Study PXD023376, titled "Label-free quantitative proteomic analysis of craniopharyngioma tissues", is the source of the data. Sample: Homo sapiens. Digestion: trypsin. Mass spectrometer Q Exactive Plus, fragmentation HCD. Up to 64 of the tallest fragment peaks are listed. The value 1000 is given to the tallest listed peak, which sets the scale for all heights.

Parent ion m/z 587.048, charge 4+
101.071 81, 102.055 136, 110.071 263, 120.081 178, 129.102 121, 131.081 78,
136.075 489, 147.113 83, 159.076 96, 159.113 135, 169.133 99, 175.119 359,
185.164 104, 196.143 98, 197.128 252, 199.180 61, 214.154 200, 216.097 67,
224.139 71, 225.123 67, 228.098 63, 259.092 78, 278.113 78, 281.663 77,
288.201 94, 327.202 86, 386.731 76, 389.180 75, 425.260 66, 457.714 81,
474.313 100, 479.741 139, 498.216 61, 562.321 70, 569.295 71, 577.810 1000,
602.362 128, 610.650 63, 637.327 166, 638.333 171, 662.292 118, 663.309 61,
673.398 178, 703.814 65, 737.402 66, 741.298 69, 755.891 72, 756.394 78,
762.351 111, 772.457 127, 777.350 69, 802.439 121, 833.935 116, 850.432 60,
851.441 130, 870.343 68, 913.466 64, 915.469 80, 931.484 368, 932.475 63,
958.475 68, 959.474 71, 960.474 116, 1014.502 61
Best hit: GGSQSVYGVDQTHSGLPLHHIR
Probability: 0.90
Could also be: n/a
Mods: none; Chemical formula: C101H157N33O32; Monoisotopic mass: 2344.1672 Da; Neutral mass: 2344.163 Da
Assigned peaks: 175.119 -> y1+ | 288.201 -> y2+ | 425.260 -> y3+ | 562.321 -> y4+ | 281.663 -> y4++ | 772.457 -> y6+ | 386.731 -> y6++ | 755.891 -> y13++ | 833.935 -> y15++ | 915.469 -> y16++ | 610.650 -> y16+++ | 101.071 -> Q immonium | 110.071 -> H immonium | 136.075 -> Y immonium | 756.394 -> y13++ isotope